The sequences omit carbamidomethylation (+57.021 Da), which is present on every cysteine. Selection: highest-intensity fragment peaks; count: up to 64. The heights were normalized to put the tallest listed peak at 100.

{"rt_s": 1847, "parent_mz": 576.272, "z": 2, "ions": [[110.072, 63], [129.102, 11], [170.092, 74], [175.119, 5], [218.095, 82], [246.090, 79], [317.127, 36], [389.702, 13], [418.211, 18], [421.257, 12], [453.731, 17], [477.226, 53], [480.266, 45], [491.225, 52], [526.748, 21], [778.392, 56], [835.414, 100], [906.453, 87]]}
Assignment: NMAGPSNPHAR, 99%
Formula: C46H74N18O15S; Theoretical neutral mass: 1150.5302 Da; Matched intensity: 73%; Cleavages seen: 5 of 10; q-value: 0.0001; Protein: aconitate hydratase (acnA-II, Q88KF4); Location: 361-371; Organism: Pseudomonas putida; Residues the ladder does not order: N1-M2, P5-N7, P8-A10
Fragment ions: H immonium at 110.07, y1 at 175.12, a2 at 218.10, b2 at 246.09, b3 at 317.13, y7(2+) at 389.70, y8(2+) at 418.21, y9(2+) at 453.73, y4 at 480.27, y7 at 778.39, y8 at 835.41, y9 at 906.45

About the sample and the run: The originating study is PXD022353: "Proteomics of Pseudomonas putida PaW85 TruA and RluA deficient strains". The origin of the sample is Pseudomonas putida KT2440. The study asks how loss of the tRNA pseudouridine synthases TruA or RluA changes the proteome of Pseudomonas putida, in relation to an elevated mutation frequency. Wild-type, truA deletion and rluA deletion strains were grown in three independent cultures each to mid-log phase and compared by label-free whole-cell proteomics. Sample conditions: strain: PaW85 (KT2440 isogenic); material: whole cells; genotype: wild type; medium: M9 glucose + casamino acids; time: mid-log phase. For digestion, trypsin was used. MS/MS acquired on LTQ Orbitrap XL.